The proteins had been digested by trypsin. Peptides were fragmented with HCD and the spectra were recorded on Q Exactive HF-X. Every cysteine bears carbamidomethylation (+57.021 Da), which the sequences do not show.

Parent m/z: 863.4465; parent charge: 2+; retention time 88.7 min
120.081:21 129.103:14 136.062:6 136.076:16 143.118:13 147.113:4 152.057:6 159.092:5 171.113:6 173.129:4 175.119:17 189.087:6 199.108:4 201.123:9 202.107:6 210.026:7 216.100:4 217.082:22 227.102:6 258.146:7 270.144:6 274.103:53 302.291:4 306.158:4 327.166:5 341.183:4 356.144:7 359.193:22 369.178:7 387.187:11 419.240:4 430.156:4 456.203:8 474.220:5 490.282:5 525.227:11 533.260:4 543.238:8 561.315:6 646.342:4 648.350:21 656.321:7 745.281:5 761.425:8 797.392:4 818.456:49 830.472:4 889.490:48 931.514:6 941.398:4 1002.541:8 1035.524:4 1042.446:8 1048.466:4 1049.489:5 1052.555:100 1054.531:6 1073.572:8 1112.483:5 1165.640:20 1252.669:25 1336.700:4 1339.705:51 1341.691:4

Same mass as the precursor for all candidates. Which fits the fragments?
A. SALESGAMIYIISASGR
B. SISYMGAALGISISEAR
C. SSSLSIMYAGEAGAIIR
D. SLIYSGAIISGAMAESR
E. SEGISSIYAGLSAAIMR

Choose E, SEGISSIYAGLSAAIMR. Tally of matched b and y ions: 3 for A, 2 for B, 1 for C, 2 for D and 17 for E.

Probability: 99%
Peaks accounted for:
immonium Y	136.076
int. GI-CO	143.118
int. GI	171.113
int. IS-CO	173.129
y1	175.119
a2	189.087
int. IS	201.123
b2	217.082
int. GIS	258.146
b3	274.103
y2	306.158
a4	359.193
b4-H2O	369.178
b4	387.187
y3	419.240
b5-H2O	456.203
b5	474.220
y4	490.282
b6-H2O	543.238
y5	561.315
y6	648.350
b7-H2O	656.321
y7	761.425
y8	818.456
y9	889.490
y10-NH3	1035.524
y10	1052.555
y11	1165.640
y12	1252.669
y13	1339.705